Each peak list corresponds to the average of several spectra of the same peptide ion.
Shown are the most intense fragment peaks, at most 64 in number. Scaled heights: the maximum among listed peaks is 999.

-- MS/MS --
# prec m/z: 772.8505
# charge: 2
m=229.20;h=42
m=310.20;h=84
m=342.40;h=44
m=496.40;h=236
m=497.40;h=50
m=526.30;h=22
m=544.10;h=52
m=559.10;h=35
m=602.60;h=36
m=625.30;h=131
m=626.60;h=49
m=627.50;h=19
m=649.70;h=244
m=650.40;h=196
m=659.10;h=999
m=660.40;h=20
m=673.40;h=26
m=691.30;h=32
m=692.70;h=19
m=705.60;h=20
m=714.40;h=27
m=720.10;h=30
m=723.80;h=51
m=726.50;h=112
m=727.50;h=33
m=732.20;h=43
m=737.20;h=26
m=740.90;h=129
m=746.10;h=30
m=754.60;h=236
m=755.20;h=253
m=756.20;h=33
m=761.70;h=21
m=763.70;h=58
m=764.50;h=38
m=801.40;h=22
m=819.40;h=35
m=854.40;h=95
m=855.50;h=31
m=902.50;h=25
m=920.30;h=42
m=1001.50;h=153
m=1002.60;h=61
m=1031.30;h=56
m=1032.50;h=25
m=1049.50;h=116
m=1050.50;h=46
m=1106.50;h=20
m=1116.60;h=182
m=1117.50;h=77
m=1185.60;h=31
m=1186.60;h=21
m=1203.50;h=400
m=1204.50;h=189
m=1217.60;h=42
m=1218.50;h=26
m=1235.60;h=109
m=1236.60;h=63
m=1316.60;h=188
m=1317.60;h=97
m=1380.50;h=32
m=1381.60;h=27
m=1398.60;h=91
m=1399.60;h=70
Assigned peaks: y2 +YK 310.20, y3 +W 496.40, y4 +E 625.30, y5 +T 726.50, y6 +Q 854.40, y7 +M(ox) 1001.50, y8 +D 1116.60, y9 +S 1203.50, y10 +L 1316.60, y10^2 659.10, b2 +VE 229.20, b6 691.30, b7 +Q 819.40, b8 +T 920.30, b9 +E 1049.50, b10 +W 1235.60, b11 +Y 1398.60, y9-18 1185.60, b5-18 526.30, b6-18 673.40, b7-18 801.40, b8-18 902.50, b10-18 1217.60, y3 13C 497.40, y5 13C 727.50, y6 13C 855.50, y7 13C 1002.60, b9 13C 1050.50, y8 13C 1117.50, y9 13C 1204.50, b10 13C 1236.60, y10 13C 1317.60, b11 13C 1399.60
Sequences that fit:
* VELSDM(ox)QTEWYK (99%)
Modified residues: oxidation on M6; Chemical formula: C68H101N15O24S; Explained intensity: 67%; Taxon: Schizosaccharomyces pombe; Order not shown by the fragments: V1-E2

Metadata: Sampled organism(s): Schizosaccharomyces pombe. Fragment ions were generated by CID. Fragment masses are of low resolution, good to about 0.5 m/z.